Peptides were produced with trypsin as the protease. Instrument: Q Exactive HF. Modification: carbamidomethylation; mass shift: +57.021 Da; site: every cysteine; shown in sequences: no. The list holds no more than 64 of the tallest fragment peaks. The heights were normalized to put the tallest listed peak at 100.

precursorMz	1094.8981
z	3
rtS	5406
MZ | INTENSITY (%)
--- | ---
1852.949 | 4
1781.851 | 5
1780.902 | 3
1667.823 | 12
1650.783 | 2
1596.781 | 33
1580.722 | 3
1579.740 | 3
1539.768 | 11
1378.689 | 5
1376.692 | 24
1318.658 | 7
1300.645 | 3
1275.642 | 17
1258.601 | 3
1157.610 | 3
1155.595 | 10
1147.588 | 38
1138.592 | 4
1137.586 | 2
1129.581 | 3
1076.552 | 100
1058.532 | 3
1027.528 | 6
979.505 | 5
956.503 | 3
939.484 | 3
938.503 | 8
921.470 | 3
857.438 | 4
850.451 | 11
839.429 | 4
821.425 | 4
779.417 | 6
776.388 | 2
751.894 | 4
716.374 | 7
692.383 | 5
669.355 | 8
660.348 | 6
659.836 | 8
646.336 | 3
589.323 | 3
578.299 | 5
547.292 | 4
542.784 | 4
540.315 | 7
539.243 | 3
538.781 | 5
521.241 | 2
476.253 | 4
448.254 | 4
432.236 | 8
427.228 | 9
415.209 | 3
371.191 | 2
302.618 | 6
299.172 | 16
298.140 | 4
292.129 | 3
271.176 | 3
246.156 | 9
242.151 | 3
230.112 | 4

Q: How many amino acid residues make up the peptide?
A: A total of 31 residues.

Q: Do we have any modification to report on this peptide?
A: No, there is none to report.

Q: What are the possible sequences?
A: NALQLESTVAGAYIALAGYTQAPEASFLWAR (prob. 0.99)

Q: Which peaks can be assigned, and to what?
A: 230.11 internal-TQ | 242.15 internal-LQ | 246.16 y2+ | 271.18 a3+ | 292.13 internal-GAY | 298.14 internal-APE | 299.17 b3+ | 371.19 internal-QLE | 415.21 y3-NH3+ | 427.23 b4+ | 432.24 y3+ | 538.78 y9++ | 540.32 b5+ | 669.36 b6+ | 692.38 y5+ | 779.42 y6+ | 839.43 b8-H2O+ | 850.45 y7+ | 857.44 b8+ | 938.50 b9-H2O+ | 939.48 b9-NH3+ | 956.50 b9+ | 979.51 y8+ | 1027.53 b10+ | 1058.53 y9-H2O+ | 1076.55 y9+ | 1129.58 y10-H2O+ | 1137.59 b12-H2O+ | 1138.59 b12-NH3+ | 1147.59 y10+ | 1155.60 b12+ | 1258.60 y11-NH3+ | 1275.64 y11+ | 1300.65 b13-H2O+ | 1318.66 b13+ | 1376.69 y12+ | 1539.77 y13+ | 1579.74 y14-NH3+ | 1596.78 y14+ | 1650.78 y15-NH3+ | 1667.82 y15+ | 1780.90 y16+

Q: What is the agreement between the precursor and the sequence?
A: The error is +0.1 ppm relative to the theoretical m/z of 1094.8980.

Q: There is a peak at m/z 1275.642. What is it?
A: m/z 1275.642 is y11+: the last 11 residues (QAPEASFLWAR), charge 1+.